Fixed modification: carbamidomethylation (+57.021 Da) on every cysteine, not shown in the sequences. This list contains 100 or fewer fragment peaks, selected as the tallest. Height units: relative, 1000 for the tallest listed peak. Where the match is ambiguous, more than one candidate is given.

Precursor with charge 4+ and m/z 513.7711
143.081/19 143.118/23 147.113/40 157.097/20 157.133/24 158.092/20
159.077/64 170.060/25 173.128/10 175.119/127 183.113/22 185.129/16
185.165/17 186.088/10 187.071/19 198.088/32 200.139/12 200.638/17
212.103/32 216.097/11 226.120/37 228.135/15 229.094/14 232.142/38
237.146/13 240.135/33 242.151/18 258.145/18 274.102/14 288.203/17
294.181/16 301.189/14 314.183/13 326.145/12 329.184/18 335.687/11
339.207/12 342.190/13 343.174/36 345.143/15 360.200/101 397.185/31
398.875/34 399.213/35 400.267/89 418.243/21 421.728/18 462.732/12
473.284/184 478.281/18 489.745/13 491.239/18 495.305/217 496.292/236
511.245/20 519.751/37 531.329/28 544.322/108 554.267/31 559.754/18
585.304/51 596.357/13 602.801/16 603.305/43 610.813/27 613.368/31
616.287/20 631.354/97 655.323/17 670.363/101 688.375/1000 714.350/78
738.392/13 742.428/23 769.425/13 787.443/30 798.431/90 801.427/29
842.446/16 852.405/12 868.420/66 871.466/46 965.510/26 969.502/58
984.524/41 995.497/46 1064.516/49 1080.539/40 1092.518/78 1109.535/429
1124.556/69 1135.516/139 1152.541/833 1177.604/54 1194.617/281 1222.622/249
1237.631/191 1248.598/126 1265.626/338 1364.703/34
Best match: KEAK[+43.0058]THGEGGNLVGSALQGR [85%]
Modifications: carbamylation on K4; Molecular formula: C84H142N30O30; Bond coverage: 15 of 19; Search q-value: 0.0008; Species: Enterobacter cloacae; Precursor neutral mass: 2051.055 Da
Peak labels:
m/z 157.097: internal VG
m/z 157.133: internal AL-CO
m/z 158.092: y1-NH3
m/z 159.077: internal SA
m/z 175.119: y1
m/z 185.129: internal AL
m/z 186.088: internal QG
m/z 187.071: internal GE
m/z 198.088: internal GSA-H2O
m/z 200.139: internal NL-CO
m/z 216.097: internal GSA
m/z 228.135: internal NL
m/z 229.094: internal GGN
m/z 232.142: y2
m/z 237.146: y4^2
m/z 240.135: b2-H2O
m/z 242.151: internal LQ
m/z 258.145: b2
m/z 301.189: a3
m/z 329.184: b3
m/z 335.687: y7-H2O^2
m/z 342.190: y3-H2O
m/z 343.174: y3-NH3
m/z 360.200: y3
m/z 462.732: b8^2
m/z 473.284: y4
m/z 491.239: b9^2
m/z 511.245: b10-NH3^2
m/z 519.751: b10^2
m/z 544.322: y5
m/z 631.354: y6
m/z 670.363: y7-H2O
m/z 688.375: y7
m/z 738.392: b6
m/z 787.443: y8
m/z 1135.516: b11-NH3
m/z 1152.541: b11
m/z 1237.631: a12
m/z 1248.598: b12-NH3
m/z 1265.626: b12
m/z 1364.703: b13

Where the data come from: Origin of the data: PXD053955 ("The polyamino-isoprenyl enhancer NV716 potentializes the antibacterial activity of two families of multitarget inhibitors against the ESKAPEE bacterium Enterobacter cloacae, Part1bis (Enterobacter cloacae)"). The sample material stems from Enterobacter cloacae. The protease used was trypsin. Tandem mass spectra were obtained on Q Exactive Plus. The software merged each recognised isotope cluster into one peak at charge 1.